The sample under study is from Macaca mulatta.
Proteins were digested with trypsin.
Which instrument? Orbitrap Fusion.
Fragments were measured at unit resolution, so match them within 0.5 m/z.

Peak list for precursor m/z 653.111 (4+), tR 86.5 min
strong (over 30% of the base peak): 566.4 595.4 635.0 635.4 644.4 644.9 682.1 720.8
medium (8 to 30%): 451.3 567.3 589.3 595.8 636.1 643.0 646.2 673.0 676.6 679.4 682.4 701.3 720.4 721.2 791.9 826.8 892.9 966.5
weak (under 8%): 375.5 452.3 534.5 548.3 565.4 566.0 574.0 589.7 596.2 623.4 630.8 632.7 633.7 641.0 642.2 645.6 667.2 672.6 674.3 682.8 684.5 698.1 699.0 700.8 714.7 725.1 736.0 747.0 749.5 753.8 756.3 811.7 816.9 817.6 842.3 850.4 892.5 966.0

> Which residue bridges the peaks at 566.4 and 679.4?
The residue mass of leucine or isoleucine (L/I) is 113.1, which matches the gap of 113.0.

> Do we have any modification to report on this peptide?
Yes. To report: a TMTpro tag on the N-terminus and a TMTpro tag on K16.

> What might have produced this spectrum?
{"(tmtpro)-YQATQLHLHWSNFLDK(tmtpro)": "high"}

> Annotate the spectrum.
y2: 566.4
b13^3+: 644.4
b14^3+: 682.1
b12^3+: 595.4
b15^3+: 720.4
y3: 679.4
y1: 451.3
b13^2+: 966.5
y2 isotope: 567.3
b10^2+ or y10-H2O^2+: 791.9
b12^2+: 892.9
b9^2+: 699.0
y1 isotope: 452.3

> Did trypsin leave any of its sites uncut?
No missed cleavages.

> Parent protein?
Carbonic anhydrase (CA4, F6PNY6), residues 217 to 232 (other genes whose proteins hold it: 1).